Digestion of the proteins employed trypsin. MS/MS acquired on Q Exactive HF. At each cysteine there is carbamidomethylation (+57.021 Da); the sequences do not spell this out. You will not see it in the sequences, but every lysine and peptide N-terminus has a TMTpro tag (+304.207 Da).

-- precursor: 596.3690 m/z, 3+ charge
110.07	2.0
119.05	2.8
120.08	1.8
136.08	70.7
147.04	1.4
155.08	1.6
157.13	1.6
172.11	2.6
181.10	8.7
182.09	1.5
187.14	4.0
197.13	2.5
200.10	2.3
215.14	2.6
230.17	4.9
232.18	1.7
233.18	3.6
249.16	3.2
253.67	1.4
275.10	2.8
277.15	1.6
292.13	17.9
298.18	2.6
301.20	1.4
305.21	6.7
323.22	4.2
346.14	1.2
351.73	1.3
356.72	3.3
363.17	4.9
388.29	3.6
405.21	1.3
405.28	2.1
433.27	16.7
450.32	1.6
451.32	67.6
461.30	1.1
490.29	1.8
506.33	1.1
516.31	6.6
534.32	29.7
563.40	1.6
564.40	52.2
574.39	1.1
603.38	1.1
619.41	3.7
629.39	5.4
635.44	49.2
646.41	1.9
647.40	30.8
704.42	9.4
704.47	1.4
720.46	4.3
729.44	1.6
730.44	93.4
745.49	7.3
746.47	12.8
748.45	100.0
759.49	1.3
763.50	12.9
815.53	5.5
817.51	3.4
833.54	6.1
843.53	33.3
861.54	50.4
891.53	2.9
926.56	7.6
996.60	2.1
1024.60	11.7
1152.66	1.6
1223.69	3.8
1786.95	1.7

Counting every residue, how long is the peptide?
Its length is 10 residues.

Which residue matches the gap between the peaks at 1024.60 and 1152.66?
Gap: 128.06 | Match: glutamine (Q) | Residue mass: 128.06

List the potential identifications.
  QTLTIYQALK [99%]

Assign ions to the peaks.
imm Y: 136.08
int(QA-CO): 172.11
int(TL-CO): 187.14
int(TL-H2O): 197.13
int(QA): 200.10
int(TL): 215.14
int(IY-CO): 249.16
int(IY): 277.15
int(YQ): 292.13
intact tag: 305.21
int(YQA): 363.17
int(IYQ): 405.21
a1: 405.28
b1: 433.27
y1: 451.32
a2: 506.33
b2-H2O: 516.31
b2: 534.32
y2: 564.40
a3: 619.41
b3-H2O: 629.39
y3: 635.44
b3: 647.40
a4: 720.46
b4-H2O: 730.44
y4-H2O: 745.49
y4-NH3: 746.47
b4: 748.45
y4: 763.50
a5: 833.54
b5-H2O: 843.53
b5: 861.54
y5: 926.56
a6: 996.60
b6: 1024.60
b7: 1152.66
b8: 1223.69

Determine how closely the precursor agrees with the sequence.
The calculated m/z equals 596.3689; accordingly, the error equals +0.1 ppm.